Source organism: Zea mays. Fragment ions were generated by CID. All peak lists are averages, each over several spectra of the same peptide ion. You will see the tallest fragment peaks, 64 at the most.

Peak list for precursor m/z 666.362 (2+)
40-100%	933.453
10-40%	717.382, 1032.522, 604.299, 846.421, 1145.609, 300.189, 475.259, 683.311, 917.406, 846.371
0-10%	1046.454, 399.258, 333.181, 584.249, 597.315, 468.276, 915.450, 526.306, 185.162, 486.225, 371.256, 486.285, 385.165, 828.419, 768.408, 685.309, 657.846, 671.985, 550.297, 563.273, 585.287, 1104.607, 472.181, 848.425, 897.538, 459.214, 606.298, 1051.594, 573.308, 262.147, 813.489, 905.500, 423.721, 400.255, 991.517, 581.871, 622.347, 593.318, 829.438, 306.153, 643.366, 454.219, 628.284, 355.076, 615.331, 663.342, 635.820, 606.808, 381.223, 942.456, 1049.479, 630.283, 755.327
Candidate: SVLVSELEAAASR
Certainty: 0.99
Intensity explained: 70%; Cleavages seen: 9 of 12
Matched peaks: y(2) at 262.147, b(3) at 300.189, y(3) at 333.181, a(4) at 371.256, b(4) at 399.258, b(4) M+1 at 400.255, y(8)++ at 423.721, b(5)-H2O at 468.276, y(5) at 475.259, b(5) at 486.285, y(11)++ at 573.308, b(6)-H2O at 597.315, y(6) at 604.299, b(6) at 615.331, p-NH3++ at 657.846, y(7) at 717.382, y(8)-H2O at 828.419, y(8) at 846.421, y(9)-H2O at 915.450, y(9) at 933.453, y(10) at 1032.522, y(11) at 1145.609